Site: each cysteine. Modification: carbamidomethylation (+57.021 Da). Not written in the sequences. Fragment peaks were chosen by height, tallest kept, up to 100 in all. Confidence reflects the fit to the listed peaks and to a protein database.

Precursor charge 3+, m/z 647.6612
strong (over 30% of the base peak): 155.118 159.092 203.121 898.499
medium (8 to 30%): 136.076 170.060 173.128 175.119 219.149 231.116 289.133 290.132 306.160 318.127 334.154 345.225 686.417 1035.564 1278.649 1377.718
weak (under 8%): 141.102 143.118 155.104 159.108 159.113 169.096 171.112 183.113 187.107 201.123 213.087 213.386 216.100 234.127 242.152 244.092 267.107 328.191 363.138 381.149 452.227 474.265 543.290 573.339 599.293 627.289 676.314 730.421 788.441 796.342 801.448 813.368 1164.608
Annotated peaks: y1 = 175.119 | y3 = 345.225 | y4 = 474.265 | y5 = 573.339 | y6 = 686.417 | y7 = 801.448 | y8 = 898.499 | y9 = 1035.564 | y10 = 1164.608 | y11 = 1278.649 | y12 = 1377.718 | b2 = 231.116 | b11-17^2 = 676.314 | a2 = 203.121 | GI-28 internal = 143.118 | GI internal = 171.112 | PD internal = 213.087 | NE-28 internal = 216.100 | NE internal = 244.092 | EH internal = 267.107 | MW-28 internal = 290.132 | WF-28 internal = 306.160 | MW internal = 318.127 | WF internal = 334.154 | imm(W) = 159.092
Peptide matches:
- VMWFVNEHPDLVEGIR (secure, 99%)
Modifications: none | Molecular formula: C89H133N23O24S | Bond coverage: 12 of 15 | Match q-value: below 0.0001 | Measured neutral mass: 1939.962 Da | Residues the ladder does not order: V1-M2, W3-F4, G14-I15

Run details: Derived from Microbacterium sp. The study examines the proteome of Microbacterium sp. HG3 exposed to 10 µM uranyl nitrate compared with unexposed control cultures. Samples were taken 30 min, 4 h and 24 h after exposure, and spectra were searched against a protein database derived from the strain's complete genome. Sample conditions: strain: HG3. Protein digestion was performed with trypsin. Data were collected on Q Exactive HF.